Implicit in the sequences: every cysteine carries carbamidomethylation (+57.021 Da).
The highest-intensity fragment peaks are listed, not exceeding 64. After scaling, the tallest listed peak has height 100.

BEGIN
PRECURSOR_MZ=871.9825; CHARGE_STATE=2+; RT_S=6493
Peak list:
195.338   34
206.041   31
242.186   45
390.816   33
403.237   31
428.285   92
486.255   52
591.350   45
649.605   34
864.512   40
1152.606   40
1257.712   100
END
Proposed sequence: LKEDPDVEIIYPAIK
Confidence: high
Modified residues: none | Monoisotopic mass: 1741.9502 Da | Precursor error: +0.1 ppm | Intensity explained: 65% | Bonds covered: 4 of 14 | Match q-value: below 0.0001 | Protein match: GGDEF domain-containing protein (aq_387, O66708) | Position in protein: 42-56 | Protein's organism: Aquifex aeolicus | Neutral mass: 1741.950 Da | Residues the ladder does not order: L1-K2, E3-D4, P5-I10, P12-K15
Fragment assignments: 242.19 is b2, 428.29 is y4, 486.26 is b4, 591.35 is y5, 1152.61 is b10, 1257.71 is y11

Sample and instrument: This sample is of Aquifex aeolicus origin. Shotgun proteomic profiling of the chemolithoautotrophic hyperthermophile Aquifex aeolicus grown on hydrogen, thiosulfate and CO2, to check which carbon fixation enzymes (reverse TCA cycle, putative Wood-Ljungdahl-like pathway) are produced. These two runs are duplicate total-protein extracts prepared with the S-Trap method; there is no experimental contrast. Sample conditions: strain: VF5; material: cells; medium: SME mineral medium with H2/CO2 and thiosulfate; time: late exponential phase; extract: soluble fraction. Proteins were cut into peptides with trypsin. Data were collected with HCD fragmentation on Q Exactive.